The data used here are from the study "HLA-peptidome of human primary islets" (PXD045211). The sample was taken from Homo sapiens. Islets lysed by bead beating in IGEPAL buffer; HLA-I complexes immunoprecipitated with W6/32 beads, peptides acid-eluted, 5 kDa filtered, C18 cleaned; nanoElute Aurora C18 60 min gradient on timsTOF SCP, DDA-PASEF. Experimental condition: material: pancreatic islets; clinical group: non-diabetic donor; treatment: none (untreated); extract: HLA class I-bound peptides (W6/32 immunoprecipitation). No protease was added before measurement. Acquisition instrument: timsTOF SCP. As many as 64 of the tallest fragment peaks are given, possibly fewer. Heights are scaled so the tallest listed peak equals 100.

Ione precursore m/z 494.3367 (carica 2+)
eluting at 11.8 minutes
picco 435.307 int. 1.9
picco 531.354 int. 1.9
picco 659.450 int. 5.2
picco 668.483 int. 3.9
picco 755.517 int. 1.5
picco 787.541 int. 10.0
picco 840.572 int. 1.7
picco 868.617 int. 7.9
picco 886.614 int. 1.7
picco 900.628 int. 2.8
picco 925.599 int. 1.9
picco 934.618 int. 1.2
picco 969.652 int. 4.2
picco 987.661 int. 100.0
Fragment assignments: 531.354 -> y5; 659.450 -> y6 +K; 787.541 -> y7 +K; 900.628 -> y8 +L; 755.517 -> b7; 987.661 -> p
Proposed peptide: SLKKKLGLT (very high)
Modified residues: none | Theoretical neutral mass: 986.6488 Da | Precursor mass error: +10.1 ppm | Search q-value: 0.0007 | Protein match: Solute carrier family 25 member 3 (SLC25A3, Q00325) | Organism: Homo sapiens | Order not fixed by the main ion series: K5-G7, L8-T9